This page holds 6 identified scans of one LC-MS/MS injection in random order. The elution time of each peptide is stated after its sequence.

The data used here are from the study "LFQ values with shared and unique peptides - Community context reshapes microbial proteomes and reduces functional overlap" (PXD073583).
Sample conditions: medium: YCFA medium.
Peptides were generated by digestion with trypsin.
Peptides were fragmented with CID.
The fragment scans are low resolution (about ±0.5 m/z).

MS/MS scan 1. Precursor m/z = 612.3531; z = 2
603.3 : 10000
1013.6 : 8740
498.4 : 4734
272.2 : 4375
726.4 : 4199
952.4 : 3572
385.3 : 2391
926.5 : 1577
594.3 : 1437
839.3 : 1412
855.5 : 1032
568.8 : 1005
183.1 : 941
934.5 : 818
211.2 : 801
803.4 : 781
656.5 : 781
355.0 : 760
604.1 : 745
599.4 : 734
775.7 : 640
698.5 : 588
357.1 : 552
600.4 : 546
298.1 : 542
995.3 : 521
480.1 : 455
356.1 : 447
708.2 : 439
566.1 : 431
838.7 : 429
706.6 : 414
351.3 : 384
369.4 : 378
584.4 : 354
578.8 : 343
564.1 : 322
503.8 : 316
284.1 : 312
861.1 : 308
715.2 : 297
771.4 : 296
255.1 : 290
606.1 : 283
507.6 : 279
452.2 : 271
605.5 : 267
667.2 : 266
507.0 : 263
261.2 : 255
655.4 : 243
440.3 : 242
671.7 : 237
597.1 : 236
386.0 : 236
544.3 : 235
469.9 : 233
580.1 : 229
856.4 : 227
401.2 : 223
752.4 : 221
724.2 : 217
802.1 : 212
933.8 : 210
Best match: PLSAEIDLIPR
Conf.: 99%
Alternative assignments: none found
Peak assignments:
- a2, 183.1
- b2, 211.2
- y2-NH3, 255.1
- y2, 272.2
- b3, 298.1
- b4-H2O, 351.3
- y3, 385.3
- y4, 498.4
- b6-NH3, 594.3
- prec-H2O++, 603.3
- y6 or b7, 726.4
- b8, 839.3
- y7, 855.5
- y7 isotope, 856.4
- y8, 926.5
- b9-H2O, 934.5
- b9, 952.4
- y9, 1013.6
tR = 62.9 min

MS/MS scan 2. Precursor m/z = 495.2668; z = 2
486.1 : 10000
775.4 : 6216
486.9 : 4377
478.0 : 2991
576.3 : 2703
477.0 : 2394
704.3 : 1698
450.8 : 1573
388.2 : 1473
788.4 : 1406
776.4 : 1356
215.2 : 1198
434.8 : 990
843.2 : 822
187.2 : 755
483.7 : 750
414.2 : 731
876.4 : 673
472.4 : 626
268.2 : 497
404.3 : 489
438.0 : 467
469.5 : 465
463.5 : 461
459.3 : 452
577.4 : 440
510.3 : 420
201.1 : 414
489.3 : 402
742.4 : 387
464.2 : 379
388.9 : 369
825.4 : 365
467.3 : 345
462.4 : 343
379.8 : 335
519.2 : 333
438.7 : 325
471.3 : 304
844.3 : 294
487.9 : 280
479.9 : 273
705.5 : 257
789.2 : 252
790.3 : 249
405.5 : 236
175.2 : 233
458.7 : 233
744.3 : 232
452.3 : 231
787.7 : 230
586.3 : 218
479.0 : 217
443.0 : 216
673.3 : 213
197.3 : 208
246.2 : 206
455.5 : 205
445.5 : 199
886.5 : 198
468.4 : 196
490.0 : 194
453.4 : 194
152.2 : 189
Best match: LTAQGDSAVK
Conf.: 99%
Alternative assignments: none found
Peak assignments:
- a2, 187.2
- b2, 215.2
- y2, 246.2
- b3-H2O, 268.2
- y8++, 388.2
- y4, 404.3
- b4, 414.2
- y9++, 438.7
- b5, 471.3
- prec-H2O++, 486.1
- y5, 519.2
- y6, 576.3
- y6 isotope, 577.4
- b6, 586.3
- b7, 673.3
- y7, 704.3
- y7 isotope, 705.5
- b8, 744.3
- y8, 775.4
- y8 isotope, 776.4
- b9-H2O, 825.4
- y9, 876.4
tR = 15.2 min

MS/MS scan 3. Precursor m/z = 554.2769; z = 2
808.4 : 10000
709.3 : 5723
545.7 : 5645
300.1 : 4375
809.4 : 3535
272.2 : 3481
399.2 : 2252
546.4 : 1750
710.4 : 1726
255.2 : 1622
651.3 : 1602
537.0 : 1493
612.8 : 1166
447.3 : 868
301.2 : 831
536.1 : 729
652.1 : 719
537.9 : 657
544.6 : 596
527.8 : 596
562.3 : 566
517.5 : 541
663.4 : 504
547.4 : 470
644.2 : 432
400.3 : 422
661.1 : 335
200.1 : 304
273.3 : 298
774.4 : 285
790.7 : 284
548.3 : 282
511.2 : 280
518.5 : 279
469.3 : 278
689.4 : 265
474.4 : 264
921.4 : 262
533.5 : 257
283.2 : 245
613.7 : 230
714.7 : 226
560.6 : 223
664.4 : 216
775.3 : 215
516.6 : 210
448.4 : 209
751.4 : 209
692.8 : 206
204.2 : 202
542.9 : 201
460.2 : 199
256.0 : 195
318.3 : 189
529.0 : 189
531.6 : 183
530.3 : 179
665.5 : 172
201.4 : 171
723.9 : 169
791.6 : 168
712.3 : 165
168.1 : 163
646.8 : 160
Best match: WLVFDENGK
Conf.: 99%
Alternative assignments: none found
Peak assignments:
- y2, 204.2
- a2, 272.2
- b2, 300.1
- b3, 399.2
- b3 isotope, 400.3
- y4, 447.3
- y4 isotope, 448.4
- prec-H2O++, 545.7
- b4, 546.4
- b4 isotope, 547.4
- y5, 562.3
- y6, 709.3
- y6 isotope, 710.4
- y7, 808.4
- y7 isotope, 809.4
- y8, 921.4
tR = 63.4 min

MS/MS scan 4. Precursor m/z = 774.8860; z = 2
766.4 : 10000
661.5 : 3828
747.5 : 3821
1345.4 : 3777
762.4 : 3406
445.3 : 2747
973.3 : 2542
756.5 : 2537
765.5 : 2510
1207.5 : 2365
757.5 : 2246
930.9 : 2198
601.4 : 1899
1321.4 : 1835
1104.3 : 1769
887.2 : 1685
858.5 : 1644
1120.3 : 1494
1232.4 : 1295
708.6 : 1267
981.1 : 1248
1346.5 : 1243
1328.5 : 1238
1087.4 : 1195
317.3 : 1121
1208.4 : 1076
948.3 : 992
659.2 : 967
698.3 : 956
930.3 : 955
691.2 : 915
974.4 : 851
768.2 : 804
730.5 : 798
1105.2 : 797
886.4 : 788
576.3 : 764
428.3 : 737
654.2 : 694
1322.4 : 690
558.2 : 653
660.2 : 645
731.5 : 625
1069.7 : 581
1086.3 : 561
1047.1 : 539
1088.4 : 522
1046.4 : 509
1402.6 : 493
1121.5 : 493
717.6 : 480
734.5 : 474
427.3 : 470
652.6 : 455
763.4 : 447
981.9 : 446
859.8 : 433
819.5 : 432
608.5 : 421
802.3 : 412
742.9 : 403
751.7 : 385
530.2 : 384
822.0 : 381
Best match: NLNSFDQEGVQLGK
Conf.: 99%
Alternative assignments: none found
Peak assignments:
- y3, 317.3
- y4, 445.3
- b5-H2O, 558.2
- b5, 576.3
- y6, 601.4
- y12++, 661.5
- b6, 691.2
- y13++, 717.6
- prec-H2O++, 765.5
- b7-NH3, 802.3
- y8, 858.5
- b8-H2O, 930.3
- b8, 948.3
- y9, 973.3
- y9 isotope, 974.4
- b10-H2O, 1086.3
- b10-NH3, 1087.4
- b10-NH3 isotope, 1088.4
- b10, 1104.3
- b10 isotope, 1105.2
- y10, 1120.3
- y10 isotope, 1121.5
- y11, 1207.5
- y11 isotope, 1208.4
- b11, 1232.4
- y12, 1321.4
- y12 isotope, 1322.4
- b12-NH3, 1328.5
- b12, 1345.4
- b12 isotope, 1346.5
- b13, 1402.6
tR = 49.2 min

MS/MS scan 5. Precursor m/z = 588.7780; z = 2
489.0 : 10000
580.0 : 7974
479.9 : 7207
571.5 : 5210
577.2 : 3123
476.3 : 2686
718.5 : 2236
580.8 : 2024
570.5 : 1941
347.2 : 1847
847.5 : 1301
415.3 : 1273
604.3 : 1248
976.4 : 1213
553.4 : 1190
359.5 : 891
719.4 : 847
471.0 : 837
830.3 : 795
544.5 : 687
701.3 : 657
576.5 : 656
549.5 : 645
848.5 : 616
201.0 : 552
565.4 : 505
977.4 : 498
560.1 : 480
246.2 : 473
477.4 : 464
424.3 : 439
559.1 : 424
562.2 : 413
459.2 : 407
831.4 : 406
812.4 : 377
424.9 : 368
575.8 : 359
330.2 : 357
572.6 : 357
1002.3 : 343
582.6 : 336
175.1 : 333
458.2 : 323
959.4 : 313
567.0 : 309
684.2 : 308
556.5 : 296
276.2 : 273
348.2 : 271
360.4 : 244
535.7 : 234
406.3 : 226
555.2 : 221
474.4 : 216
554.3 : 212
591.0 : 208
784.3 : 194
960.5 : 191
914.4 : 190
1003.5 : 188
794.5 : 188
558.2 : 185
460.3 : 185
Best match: AEEENKETAR
Conf.: 99%
Alternative assignments: none found
Peak assignments:
- y1, 175.1
- b2, 201.0
- y2, 246.2
- y3, 347.2
- y7-H2O++, 415.3
- y7++, 424.3
- b4, 459.2
- y4, 476.3
- y4 isotope, 477.4
- y8-H2O++, 479.9
- y8++, 489.0
- y9++, 553.4
- b5-H2O, 555.2
- prec-H2O++, 580.0
- y5, 604.3
- b6-NH3, 684.2
- y6, 718.5
- y6 isotope, 719.4
- b7-H2O, 812.4
- b7, 830.3
- b7 isotope, 831.4
- y7, 847.5
- y7 isotope, 848.5
- b8-NH3, 914.4
- y8-NH3, 959.4
- y8-NH3 isotope, 960.5
- y8, 976.4
- y8 isotope, 977.4
- b9, 1002.3
- b9 isotope, 1003.5
tR = 10.1 min

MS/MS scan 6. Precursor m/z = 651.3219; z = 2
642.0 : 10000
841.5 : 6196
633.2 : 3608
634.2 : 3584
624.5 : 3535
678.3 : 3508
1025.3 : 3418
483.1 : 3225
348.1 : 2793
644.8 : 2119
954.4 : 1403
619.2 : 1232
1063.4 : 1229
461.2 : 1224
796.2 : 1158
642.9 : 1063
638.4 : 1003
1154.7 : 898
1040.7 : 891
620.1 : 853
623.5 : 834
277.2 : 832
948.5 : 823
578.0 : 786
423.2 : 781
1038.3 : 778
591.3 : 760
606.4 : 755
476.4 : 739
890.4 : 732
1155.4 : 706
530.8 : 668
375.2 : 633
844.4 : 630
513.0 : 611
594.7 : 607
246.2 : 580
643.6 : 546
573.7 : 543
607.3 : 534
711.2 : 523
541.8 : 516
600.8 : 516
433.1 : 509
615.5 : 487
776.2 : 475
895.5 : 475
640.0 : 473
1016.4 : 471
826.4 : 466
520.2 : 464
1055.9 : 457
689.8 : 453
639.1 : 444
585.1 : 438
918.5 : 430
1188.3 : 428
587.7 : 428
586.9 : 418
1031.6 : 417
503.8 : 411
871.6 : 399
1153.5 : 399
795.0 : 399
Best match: LYALYSDTEAR
Conf.: 99%
Alternative assignments: none found
Peak assignments:
- y2, 246.2
- b2, 277.2
- b3, 348.1
- y3, 375.2
- b4, 461.2
- y4, 476.4
- y5, 591.3
- b5-H2O, 606.4
- b5, 624.5
- prec-H2O++, 642.0
- y6, 678.3
- b6, 711.2
- b7, 826.4
- y7, 841.5
- y8, 954.4
- y9, 1025.3
tR = 46.0 min